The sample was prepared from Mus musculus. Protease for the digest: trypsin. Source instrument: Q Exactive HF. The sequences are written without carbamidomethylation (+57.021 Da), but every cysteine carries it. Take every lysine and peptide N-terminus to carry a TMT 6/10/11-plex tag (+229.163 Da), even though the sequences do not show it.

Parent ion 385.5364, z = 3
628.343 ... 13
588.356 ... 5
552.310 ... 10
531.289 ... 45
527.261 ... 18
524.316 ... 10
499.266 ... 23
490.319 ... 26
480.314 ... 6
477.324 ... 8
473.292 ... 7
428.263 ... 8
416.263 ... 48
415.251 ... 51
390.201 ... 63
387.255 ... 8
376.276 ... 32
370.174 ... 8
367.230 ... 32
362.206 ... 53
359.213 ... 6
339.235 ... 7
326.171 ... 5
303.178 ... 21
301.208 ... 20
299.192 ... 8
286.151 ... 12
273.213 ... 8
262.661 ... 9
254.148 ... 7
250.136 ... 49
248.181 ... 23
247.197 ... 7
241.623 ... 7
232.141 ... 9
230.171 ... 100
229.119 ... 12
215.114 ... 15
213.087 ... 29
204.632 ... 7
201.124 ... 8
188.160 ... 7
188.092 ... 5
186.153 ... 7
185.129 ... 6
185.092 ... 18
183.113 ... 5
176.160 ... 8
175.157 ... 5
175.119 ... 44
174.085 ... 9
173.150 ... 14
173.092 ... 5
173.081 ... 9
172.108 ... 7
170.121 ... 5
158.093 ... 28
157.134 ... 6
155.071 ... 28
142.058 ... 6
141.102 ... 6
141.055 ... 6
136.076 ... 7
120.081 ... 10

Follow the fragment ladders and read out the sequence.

Given a precursor m/z of 385.5364 and a charge of 3+, the neutral mass equals 1153.587 Da.

We read the y series from the C-terminus, starting from water plus a proton (19.018):
y1 175.119: +156.101 = R
y2 232.141: +57.022 = G
y3 303.178: +71.037 = A
y4 416.263: +113.085 = L/I
y5 531.289: +115.026 = D
y6 628.343: +97.054 = P
Delta mass, final y ion to intact peptide (MH+): 526.25 = a gap, perhaps C(+57.02) + H, after taking off the terminal +229.16

b series, read from the N-terminus, beginning at a proton (1.007):
b1 390.201: +389.194 = C(+57.02) with the terminal +229.16
b2 527.261: +137.060 = H

The sequence assigned to this spectrum is CHPDLAGR, and its computed mass is 1153.587 Da. Caveat: nothing in these steps tells L from I.

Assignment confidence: very high
Peak assignments: 158.093 [y1-NH3], 175.119 [y1], 215.114 [y2-NH3], 230.171 [tag ion], 232.141 [y2], 286.151 [y3-NH3], 303.178 [y3], 326.171 [int PDL], 362.206 [a1], 370.174 [b4^2], 390.201 [b1], 416.263 [y4], 499.266 [a2], 527.261 [b2], 531.289 [y5], 628.343 [y6]